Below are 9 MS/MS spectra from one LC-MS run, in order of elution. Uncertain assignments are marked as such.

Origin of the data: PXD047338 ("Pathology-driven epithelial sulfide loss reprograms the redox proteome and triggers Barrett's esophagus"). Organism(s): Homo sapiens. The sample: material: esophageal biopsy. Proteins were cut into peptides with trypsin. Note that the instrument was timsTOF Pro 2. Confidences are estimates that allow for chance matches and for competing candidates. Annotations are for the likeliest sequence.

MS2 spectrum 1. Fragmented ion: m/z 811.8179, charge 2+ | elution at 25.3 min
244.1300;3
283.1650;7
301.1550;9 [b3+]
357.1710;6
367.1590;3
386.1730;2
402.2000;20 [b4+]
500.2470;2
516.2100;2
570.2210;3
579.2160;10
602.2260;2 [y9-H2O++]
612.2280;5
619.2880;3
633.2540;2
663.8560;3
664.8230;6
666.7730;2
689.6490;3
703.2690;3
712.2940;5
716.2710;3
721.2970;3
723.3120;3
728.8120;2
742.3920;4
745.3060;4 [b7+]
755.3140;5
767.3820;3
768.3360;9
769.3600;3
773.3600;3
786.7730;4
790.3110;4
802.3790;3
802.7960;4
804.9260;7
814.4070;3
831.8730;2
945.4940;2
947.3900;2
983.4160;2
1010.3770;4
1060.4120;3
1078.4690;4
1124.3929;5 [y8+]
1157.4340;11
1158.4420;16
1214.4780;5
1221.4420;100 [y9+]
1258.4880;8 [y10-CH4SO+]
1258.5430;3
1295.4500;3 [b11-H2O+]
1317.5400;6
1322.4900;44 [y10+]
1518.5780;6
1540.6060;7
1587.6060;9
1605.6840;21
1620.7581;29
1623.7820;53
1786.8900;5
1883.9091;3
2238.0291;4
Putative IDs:
1) NSVTPDMM(diox)EEM(ox)YK: very low, 15%
2) NSVTPDM(ox)M(diox)EEMYK: very low, 10%
Localization is not certain.

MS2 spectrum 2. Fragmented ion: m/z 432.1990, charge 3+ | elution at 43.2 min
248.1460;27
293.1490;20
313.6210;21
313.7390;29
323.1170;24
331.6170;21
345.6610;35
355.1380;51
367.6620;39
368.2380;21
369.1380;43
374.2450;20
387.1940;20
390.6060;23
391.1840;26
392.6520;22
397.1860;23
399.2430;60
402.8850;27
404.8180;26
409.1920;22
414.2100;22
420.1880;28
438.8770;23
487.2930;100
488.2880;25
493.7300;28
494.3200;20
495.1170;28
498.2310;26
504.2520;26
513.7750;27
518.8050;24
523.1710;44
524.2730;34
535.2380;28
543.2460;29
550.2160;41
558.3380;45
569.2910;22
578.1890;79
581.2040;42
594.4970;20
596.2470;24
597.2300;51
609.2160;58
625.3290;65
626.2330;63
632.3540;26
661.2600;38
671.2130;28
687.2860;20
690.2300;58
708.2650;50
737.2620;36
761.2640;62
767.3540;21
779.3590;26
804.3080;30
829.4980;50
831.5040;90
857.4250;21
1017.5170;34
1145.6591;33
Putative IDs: no reliable match

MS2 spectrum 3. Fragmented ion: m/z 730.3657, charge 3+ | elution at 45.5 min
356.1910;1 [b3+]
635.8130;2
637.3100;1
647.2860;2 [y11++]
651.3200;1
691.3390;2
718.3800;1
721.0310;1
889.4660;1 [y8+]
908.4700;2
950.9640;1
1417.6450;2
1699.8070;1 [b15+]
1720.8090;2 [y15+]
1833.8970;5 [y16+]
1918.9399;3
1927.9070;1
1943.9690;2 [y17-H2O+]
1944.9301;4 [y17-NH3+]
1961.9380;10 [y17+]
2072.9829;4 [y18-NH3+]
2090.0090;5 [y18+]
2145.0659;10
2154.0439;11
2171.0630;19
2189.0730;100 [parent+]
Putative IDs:
1) VQQLQISVDQHGDNLKNTK with an aluminium ion in place of three protons (+23.958 Da) (unlocalised): low, 40%

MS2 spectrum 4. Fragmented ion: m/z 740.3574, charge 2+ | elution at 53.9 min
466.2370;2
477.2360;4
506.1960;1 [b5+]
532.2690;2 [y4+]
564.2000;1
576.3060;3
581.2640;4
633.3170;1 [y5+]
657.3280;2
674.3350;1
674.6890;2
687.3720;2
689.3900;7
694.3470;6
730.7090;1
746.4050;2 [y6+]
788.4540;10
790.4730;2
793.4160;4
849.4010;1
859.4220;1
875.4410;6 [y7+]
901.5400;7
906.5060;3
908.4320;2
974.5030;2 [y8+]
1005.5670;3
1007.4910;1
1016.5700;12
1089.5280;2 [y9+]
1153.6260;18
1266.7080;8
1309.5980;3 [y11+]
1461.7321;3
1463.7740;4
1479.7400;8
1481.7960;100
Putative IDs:
1) VAGM(diox)DVELTVEER: low, 40%

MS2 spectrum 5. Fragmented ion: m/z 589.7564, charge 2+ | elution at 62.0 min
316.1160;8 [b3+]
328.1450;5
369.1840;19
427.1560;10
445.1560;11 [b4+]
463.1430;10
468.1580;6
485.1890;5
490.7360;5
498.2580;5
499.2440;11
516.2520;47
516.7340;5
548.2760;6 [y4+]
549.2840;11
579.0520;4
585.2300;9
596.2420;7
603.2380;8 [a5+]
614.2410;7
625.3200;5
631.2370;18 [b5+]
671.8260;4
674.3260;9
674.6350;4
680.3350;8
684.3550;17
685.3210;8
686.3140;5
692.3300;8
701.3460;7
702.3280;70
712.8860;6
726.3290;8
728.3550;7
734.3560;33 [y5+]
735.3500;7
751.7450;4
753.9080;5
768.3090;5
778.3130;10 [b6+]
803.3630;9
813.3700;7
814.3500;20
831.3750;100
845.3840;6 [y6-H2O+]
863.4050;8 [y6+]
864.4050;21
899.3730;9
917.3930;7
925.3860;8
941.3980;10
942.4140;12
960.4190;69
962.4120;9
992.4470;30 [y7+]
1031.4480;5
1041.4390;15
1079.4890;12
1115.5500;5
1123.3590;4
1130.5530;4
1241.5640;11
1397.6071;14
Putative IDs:
1) DAEEWFH(ox)TK: low, 55%
2) DAEEW(ox)FHTK: very low, 10%
Localization is not certain.

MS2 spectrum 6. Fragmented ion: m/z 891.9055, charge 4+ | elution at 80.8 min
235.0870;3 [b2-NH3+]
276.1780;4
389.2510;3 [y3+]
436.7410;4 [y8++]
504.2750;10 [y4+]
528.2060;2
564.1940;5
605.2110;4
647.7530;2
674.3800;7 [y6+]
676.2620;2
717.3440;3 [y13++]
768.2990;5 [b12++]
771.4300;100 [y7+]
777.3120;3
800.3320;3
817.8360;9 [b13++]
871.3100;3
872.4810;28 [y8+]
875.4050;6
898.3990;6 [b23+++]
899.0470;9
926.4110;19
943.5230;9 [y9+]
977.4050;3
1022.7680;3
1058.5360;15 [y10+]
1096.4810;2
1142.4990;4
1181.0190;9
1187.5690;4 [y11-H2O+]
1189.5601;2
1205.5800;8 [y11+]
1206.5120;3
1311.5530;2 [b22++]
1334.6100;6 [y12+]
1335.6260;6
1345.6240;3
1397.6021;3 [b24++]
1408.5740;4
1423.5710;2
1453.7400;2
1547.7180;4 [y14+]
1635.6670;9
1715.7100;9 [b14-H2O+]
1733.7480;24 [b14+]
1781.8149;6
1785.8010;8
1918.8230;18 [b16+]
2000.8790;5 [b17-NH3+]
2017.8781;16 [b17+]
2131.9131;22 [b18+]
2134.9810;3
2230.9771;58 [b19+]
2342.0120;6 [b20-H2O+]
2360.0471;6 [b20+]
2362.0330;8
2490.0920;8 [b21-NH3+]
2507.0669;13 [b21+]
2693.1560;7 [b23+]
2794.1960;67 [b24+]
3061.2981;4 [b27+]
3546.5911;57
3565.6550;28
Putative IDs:
1) NHEEEM(diox)KEFSNQVVGQVNVEM(ox)DATPGIDLTR: moderate, 80%

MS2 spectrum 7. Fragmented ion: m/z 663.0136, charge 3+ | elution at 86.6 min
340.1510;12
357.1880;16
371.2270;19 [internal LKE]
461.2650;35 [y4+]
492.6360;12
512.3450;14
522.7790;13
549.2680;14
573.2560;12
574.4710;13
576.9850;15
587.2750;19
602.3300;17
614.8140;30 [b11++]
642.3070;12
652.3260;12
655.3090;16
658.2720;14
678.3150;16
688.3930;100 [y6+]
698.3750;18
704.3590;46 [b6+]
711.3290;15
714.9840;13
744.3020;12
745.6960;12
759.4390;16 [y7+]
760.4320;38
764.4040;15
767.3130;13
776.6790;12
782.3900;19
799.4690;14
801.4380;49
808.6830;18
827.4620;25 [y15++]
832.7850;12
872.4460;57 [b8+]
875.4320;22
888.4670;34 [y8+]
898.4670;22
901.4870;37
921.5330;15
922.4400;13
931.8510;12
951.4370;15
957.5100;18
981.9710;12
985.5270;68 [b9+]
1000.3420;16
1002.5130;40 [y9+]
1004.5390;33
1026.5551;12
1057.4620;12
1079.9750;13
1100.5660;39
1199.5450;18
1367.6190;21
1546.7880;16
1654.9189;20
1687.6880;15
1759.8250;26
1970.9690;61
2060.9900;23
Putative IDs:
1) DAFLKEPALNEANLSNLK: high, 90%
Modified residues: none
Chemical formula: C88H143N23O29

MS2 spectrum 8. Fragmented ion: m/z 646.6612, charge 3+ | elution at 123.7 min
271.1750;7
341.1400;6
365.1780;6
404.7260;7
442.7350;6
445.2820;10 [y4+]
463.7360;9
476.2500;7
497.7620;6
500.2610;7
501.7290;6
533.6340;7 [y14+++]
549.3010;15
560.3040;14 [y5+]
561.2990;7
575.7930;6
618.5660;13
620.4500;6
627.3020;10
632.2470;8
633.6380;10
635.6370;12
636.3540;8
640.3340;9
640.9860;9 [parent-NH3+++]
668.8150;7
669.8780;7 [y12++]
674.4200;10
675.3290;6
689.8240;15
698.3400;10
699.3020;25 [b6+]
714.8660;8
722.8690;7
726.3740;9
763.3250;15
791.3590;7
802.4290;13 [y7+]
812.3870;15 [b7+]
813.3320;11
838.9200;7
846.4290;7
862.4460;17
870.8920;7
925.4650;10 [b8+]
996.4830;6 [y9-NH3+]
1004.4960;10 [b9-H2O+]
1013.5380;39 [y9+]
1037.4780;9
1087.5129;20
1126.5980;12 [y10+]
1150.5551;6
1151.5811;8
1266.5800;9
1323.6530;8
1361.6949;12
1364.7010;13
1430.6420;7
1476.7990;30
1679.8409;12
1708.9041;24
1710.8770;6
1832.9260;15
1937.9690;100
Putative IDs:
1) DLSM(ox)IVLLPNEIDGLQK and an aluminium ion in place of three protons (+23.958 Da), position not fixed by the fragments: low, 40%

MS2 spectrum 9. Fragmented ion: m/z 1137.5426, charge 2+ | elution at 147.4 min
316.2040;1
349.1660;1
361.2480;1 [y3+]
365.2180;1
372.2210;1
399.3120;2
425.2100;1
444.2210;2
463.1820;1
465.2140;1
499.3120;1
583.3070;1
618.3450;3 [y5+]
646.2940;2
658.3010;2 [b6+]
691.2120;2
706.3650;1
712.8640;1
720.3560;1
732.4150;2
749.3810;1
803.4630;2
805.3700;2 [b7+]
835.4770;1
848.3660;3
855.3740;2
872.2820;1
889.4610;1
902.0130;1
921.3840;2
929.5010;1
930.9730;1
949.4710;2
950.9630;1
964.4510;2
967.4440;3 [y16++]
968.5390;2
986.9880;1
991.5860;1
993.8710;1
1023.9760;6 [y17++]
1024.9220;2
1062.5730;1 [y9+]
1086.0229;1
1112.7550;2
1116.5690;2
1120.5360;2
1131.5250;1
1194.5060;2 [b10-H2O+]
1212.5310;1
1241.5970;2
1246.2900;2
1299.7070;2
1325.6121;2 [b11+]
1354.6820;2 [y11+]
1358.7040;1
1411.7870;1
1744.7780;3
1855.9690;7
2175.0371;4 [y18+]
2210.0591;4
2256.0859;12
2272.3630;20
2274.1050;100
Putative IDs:
1) VQLSN(deam)DFDEYIM(ox)AIEQTIK: moderate, 80%